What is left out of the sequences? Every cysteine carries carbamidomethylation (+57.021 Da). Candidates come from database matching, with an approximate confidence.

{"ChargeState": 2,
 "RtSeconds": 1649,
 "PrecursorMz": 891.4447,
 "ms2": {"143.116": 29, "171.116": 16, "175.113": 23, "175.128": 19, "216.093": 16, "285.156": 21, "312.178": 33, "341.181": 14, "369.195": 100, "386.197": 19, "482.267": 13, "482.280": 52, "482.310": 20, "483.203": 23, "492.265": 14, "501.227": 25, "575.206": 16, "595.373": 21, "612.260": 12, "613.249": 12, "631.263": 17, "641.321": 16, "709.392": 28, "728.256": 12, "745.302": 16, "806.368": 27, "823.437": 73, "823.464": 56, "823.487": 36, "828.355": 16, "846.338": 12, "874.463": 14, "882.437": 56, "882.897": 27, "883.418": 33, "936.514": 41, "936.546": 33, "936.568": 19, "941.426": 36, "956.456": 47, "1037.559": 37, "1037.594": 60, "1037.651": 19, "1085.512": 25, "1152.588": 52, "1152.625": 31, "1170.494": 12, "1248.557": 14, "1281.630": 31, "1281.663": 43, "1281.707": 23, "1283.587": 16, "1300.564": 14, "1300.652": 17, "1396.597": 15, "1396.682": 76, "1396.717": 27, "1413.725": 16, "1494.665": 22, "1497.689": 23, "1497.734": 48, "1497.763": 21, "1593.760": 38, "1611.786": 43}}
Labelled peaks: y2+ +HR (312.178), y3+ +G (369.195), y4+ +L (482.280), y5+ +I (595.373), y7+ +NN (823.464), y8+ +I (936.546), y9+ +T (1037.594), y10+ +D (1152.625), y11+ +E (1281.663), y11++ (641.321), y12+ +D (1396.682), y13+ +T (1497.734), y14+ +N (1611.786), b2+ +GL (171.116), b3+ +N (285.156), b4+ +T (386.197), b5+ +D (501.227), b7+ +ED (745.302), b8+ +T (846.338), y14-H2O+ (1593.760), b6-H2O+ (612.260), b6-NH3+ (613.249), b9-H2O+ (941.426), b11-NH3+ (1170.494), b12-NH3+ (1283.587), a2+ (143.116), prec-H2O++ (882.437)
Assignment: GLNTDEDTINNILGHR (high, 99%)
Modified residues: none
Chemical formula: C73H120N24O28
Precursor mass error: +2.5 ppm
Bond coverage: 12 of 15
Precursor neutral mass: 1780.875 Da
Order not shown by the fragments: G1-L2, H15-R16

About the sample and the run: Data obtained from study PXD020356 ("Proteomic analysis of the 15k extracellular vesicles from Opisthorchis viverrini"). Sampled organism(s): Opisthorchis viverrini. Sample conditions: material: extracellular vesicles pelleting at 15,000 g (microvesicles); extract: EV cargo (luminal) proteins. The proteins were cleaved with trypsin. The instrument in this experiment was TripleTOF 6600.